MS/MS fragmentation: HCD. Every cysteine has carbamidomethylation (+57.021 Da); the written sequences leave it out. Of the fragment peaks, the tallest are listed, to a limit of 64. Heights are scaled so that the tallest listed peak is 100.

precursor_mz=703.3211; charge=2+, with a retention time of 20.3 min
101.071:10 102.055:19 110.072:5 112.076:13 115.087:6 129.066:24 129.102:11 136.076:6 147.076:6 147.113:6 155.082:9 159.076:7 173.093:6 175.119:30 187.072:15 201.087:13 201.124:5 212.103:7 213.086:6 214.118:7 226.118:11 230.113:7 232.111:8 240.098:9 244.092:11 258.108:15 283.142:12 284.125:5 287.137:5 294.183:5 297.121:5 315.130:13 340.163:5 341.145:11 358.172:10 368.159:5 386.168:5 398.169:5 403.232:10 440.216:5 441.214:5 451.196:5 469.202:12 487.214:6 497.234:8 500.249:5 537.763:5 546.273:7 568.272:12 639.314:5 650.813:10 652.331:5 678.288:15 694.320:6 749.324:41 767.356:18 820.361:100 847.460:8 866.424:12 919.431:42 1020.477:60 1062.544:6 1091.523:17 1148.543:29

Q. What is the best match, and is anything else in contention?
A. AGEGATVAACDLDR
Assignment confidence: very high
Could also be: -

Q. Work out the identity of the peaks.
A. 820.36 y7, 1020.48 y9, 919.43 y8, 749.32 y6, 175.12 y1, 1148.54 y11, 129.07 b2, 102.06 imm(E), 1091.52 y10, 258.11 b3, 187.07 internal-GE, 678.29 y5, 315.13 b4, 469.20 b6-H2O, 568.27 b7-H2O, 244.09 internal-GEG, 101.07 a2, 403.23 y3, 358.17 a5, 155.08 internal-AT-H2O, 240.10 b3-H2O, 230.11 a3, 159.08 internal-GE-CO, 487.21 b6, 173.09 internal-AT, 694.32 parent-H2O++, 386.17 b5, 297.12 b4-H2O, 201.12 internal-TV, 639.31 b8-H2O, 368.16 b5-H2O, 287.14 a4, 500.25 y4-H2O

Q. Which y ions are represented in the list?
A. y1, y3, y5, y6, y7, y8, y9, y10 and y11.